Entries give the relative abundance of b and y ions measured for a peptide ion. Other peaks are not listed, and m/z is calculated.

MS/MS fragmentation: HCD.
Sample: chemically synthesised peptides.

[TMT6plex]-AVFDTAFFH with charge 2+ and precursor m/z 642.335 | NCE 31
156.077 100 y1+
301.207 4 b1+
303.145 34 y2+
400.276 6 b2+
450.214 6 y3+
521.251 1 y4+
547.344 3 b3+
622.298 4 y5+
662.371 15 b4+
763.419 7 b5+
834.456 26 b6+
981.524 26 b7+
1128.593 12 b8+

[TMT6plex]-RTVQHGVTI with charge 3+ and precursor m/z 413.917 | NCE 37
132.102 13 y1+
233.150 14 y2+
244.163 1 b2++
293.697 2 b3++
357.727 25 b4++
386.271 1 b1+
426.256 31 b5++
454.767 100 b6++
487.319 1 b2+
504.301 8 b7++
586.387 3 b3+
714.446 10 b4+
908.526 1 b6+

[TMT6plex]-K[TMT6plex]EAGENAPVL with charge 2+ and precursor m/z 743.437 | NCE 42
231.170 10 y2+
328.223 11 y3+
487.290 40 b5++
544.311 100 b6++
579.830 27 b7++
587.428 8 b1+
628.356 4 b8++
716.471 5 b2+
787.508 3 b3+
844.529 3 b4+
973.572 7 b5+
1087.615 15 b6+
1158.652 3 b7+

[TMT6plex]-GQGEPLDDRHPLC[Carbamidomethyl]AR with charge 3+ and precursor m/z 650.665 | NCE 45
175.119 62 y1+
246.156 12 y2+
287.192 17 b1+
308.665 3 y5++
377.195 3 y6++
406.187 14 y3+
415.250 24 b2+
455.245 27 y7++
472.272 35 b3+
512.759 21 y8++
519.271 10 y4+
599.307 29 b9++
601.314 81 b4+
616.324 100 y5+
667.836 6 b10++
675.341 11 y11++
698.367 8 b5+
716.363 2 b11++
753.382 35 y6+
811.451 7 b6+
832.402 3 y14++
926.478 15 b7+
1041.505 9 b8+

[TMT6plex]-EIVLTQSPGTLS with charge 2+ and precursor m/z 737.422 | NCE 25
219.134 7 y2+
320.182 2 y3+
359.213 1 b1+
472.297 3 b2+
474.256 84 y5+
561.288 15 y6+
571.365 13 b3+
684.449 22 b4+
689.346 1 y7+
785.497 14 b5+
790.394 1 y8+
913.556 31 b6+
1000.588 100 b7+
1154.662 3 b9+
1255.710 5 b10+

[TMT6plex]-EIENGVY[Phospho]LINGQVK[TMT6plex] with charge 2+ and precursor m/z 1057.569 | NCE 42
359.213 90 b1+
376.276 100 y1+
472.297 31 b2+
475.344 22 y2+
601.339 33 b3+
603.403 9 y3+
660.424 19 y4+
715.382 20 b4+
772.404 31 b5+
774.467 17 y5+
871.472 23 b6+
887.551 8 y6+
1000.635 5 y7+
1114.502 11 b7+

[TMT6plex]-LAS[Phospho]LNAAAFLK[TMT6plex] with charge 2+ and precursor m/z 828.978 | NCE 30
343.254 72 b1+
376.276 100 y1+
414.291 57 b2+
489.360 40 y2+
636.428 38 y3+
694.374 7 b4+
707.465 48 y4+
778.502 44 y5+
808.417 20 b5+
849.540 40 y6+
879.454 21 b6+
950.491 18 b7+
963.582 37 y7+
1021.528 13 b8+
1076.667 53 y8+
1168.596 7 b9+
1243.665 11 y9+
1281.681 14 b10+
1314.702 7 y10+

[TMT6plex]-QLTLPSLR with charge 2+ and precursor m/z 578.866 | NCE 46
175.119 100 y1+
288.203 8 y2+
358.229 64 b1+
471.313 44 b2+
472.288 56 y4+
572.361 65 b3+
585.372 10 y5+
685.445 25 b4+
799.504 14 y7+
869.529 3 b6+

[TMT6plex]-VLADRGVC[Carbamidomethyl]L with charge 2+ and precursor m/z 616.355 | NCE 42
132.102 9 y1+
292.133 81 y2+
329.239 100 b1+
392.748 34 b5++
421.258 21 b6++
442.323 48 b2+
470.793 13 b7++
513.360 47 b3+
550.808 10 b8++
604.324 80 y5+
628.387 72 b4+
790.388 52 y7+
903.472 64 y8+

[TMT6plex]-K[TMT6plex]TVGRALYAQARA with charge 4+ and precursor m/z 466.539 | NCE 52
246.156 38 y2+
294.218 30 b1++
317.193 24 y3+
334.227 22 b5+++
344.742 92 b2++
357.906 6 b6+++
394.276 100 b3++
395.601 8 b7+++
422.786 50 b4++
445.252 75 y4+
449.955 7 b8+++
500.837 11 b5++
516.289 49 y5+
587.428 12 b1+
679.352 27 y6+
688.476 7 b2+
792.436 29 y7+
863.473 12 y8+

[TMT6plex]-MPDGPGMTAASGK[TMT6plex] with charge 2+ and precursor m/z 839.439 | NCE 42
361.211 100 b1+
376.276 45 y1+
433.297 36 y2+
520.329 53 y3+
573.290 73 b3+
591.366 41 y4+
630.312 10 b4+
662.403 31 y5+
763.451 24 y6+
784.386 11 b6+
894.492 8 y7+
951.513 8 y8+
1016.474 4 b8+
1048.566 6 y9+
1105.587 30 y10+
1317.667 7 y12+

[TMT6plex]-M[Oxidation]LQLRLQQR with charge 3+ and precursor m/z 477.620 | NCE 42
175.119 100 y1+
272.664 3 y4++
303.178 27 y2+
350.714 6 y5++
377.206 29 b1+
407.256 14 y6++
431.236 48 y3+
444.270 18 b5++
471.286 23 y7++
490.290 14 b2+
527.828 43 y8++
544.320 83 y4+
618.348 9 b3+
1054.648 4 y8+

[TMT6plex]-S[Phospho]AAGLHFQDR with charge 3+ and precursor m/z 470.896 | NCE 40
175.119 58 y1+
290.146 8 y2+
351.670 43 y5++
397.169 12 b1+
418.204 32 y3+
423.707 3 b6++
436.722 2 y7++
468.206 8 b2+
472.241 2 y8++
539.243 10 b3+
565.273 100 y4+
596.264 28 b4+
702.332 23 y5+
709.348 12 b5+
815.416 2 y6+
872.437 3 y7+
943.474 1 y8+

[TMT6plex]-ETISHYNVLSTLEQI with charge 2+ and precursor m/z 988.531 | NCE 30
260.160 11 y2+
389.203 5 y3+
537.775 53 b7++
587.309 100 b8++
643.851 70 b9++
660.377 9 b4+
687.367 20 b10++
690.367 4 y6+
737.891 10 b11++
794.433 6 b12++
797.435 12 b5+
858.954 38 b13++
922.983 19 b14++
960.499 11 b6+
1074.542 12 b7+
1173.610 16 b8+
1286.694 11 b9+
1373.726 4 b10+